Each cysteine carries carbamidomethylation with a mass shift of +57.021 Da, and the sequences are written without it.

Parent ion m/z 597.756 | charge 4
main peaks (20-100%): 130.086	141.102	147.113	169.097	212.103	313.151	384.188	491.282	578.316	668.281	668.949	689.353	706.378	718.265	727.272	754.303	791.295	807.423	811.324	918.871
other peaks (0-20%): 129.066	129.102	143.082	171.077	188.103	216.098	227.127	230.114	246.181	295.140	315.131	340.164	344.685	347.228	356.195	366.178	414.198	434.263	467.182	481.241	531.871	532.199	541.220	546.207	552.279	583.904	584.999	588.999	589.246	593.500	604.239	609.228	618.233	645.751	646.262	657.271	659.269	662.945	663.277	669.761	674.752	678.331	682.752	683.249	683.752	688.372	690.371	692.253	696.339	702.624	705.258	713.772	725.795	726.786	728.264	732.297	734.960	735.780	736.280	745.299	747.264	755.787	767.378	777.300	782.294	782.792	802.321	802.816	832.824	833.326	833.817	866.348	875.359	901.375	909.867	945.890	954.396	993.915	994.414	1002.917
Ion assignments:
ion	m/z
y1+ +K	147.11
y2+ +V	246.18
y3+ +T	347.23
y4+ +S	434.26
y5+ +G	491.28
y6+ +S	578.32
y7+ +Q	706.38
y8+ +T	807.42
y14++	725.80
y15++ +G	754.30
y16++ +N	811.32
y18++ +GA	875.36
y19++ +S	918.87
y20++ +A	954.40
y21++ +P	1002.92
b2+ +AP	169.10
b4+ +NT	384.19
b5+ +P	481.24
b6+ +A	552.28
b8+ +SG	696.34
b9+ +A	767.38
y1-H2O+	129.10
y1-NH3+	130.09
y7-H2O+	688.37
y7-NH3+	689.35
y7-H2O++	344.69
y15-H2O++	745.30
y16-H2O++	802.32
y16-NH3++	802.82
y18-H2O++	866.35
y19-H2O++	909.87
y20-NH3++	945.89
y21-H2O++	993.92
y21-NH3++	994.41
b4-H2O+	366.18
b8-H2O+	678.33
a2+	141.10
a4+	356.20
precursor-NH3++++	593.50
internal-GA	129.07
internal-NT-CO	188.10
internal-PN	212.10
internal-NT	216.10
internal-QT	230.11
internal-PNT-H2O	295.14
internal-PNT	313.15
Interpretation: APNTPASGANGDGSMSQTQSGSTVK with a calcium ion in place of two protons (+37.947 Da); the site is not settled
ID confidence: 0.90
Protein match: Protease 1 (P15636) | Protein's organism: Achromobacter lyticus

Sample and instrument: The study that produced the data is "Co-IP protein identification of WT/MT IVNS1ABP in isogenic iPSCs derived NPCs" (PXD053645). Derived from Homo sapiens. A new disease with severe neurological deficits and progeria symptoms is caused by IVNS1ABP mutation. Isogenic iPSC lines from patient fibroblasts were differentiated into neural progenitor cells, and IVNS1ABP was immunoprecipitated to identify protein interactors of wild type and mutant IVNS1ABP. Conditions of this sample: material: iPSC-derived neural progenitor cells; extract: IVNS1ABP antibody co-immunoprecipitation. The protein sample was treated with trypsin for digestion. The fragmentation method was HCD, and the measurements were made on LTQ Orbitrap Elite.